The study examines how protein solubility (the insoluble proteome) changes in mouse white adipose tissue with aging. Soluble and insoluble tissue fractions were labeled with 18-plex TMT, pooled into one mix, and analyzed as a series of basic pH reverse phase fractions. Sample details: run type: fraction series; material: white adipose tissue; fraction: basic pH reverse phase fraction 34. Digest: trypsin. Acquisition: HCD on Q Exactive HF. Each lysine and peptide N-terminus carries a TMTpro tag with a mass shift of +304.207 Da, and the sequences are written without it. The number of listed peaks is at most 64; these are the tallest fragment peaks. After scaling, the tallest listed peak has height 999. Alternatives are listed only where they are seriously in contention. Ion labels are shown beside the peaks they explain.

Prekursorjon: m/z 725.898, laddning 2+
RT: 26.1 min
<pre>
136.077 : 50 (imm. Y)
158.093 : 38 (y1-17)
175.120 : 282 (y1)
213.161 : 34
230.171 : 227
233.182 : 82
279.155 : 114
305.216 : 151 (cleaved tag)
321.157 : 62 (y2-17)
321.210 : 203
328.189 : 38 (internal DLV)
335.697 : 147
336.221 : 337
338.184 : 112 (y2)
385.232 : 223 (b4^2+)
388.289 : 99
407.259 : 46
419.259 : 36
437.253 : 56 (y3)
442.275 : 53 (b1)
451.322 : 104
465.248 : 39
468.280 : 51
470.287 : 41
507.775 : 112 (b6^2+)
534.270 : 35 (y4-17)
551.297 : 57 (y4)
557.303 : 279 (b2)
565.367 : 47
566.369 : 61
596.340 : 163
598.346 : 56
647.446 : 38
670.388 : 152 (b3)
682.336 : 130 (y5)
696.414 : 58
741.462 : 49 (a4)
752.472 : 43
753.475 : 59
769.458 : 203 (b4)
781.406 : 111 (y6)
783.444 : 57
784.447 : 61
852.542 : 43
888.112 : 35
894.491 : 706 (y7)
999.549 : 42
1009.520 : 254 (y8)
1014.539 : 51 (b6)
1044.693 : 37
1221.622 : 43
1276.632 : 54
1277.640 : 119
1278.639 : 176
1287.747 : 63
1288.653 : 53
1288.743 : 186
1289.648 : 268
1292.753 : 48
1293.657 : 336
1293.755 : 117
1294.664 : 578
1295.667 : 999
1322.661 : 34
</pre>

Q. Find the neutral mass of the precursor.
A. First m/z − 1.00728, then × 2: 1449.781 Da.

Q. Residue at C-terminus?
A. The residue is arginine (R).

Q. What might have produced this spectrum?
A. HDLVMNVYR
Probability: 0.99

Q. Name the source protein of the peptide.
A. Fatty acid synthase (Fasn, P19096), residues 1492 to 1500.